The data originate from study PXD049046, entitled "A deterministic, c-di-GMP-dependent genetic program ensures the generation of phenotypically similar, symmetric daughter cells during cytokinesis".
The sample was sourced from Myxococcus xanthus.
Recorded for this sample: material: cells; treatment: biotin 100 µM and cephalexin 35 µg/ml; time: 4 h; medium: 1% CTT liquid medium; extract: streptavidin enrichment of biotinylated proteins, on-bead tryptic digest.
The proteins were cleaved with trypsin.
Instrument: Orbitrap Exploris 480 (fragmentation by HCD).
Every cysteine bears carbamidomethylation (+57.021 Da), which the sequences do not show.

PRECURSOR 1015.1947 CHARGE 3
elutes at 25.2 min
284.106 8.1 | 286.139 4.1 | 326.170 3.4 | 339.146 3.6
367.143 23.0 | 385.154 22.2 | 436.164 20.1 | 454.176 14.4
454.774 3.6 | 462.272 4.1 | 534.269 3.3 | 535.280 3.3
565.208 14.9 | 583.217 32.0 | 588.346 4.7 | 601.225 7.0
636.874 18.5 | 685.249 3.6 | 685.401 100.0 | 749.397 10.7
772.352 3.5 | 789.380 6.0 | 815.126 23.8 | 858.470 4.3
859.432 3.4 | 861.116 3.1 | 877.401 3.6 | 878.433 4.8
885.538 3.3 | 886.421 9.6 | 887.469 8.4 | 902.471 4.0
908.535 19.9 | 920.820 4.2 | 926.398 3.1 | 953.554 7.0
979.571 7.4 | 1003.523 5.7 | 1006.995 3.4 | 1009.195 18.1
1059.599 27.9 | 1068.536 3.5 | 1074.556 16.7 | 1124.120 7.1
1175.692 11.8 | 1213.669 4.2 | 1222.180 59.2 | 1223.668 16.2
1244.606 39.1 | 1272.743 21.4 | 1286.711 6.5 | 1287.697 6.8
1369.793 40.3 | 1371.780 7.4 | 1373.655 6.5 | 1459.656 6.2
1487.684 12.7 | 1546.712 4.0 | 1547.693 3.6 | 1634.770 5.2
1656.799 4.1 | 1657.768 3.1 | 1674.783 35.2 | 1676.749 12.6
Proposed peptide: no confident match
Neutral mass: 3042.562 Da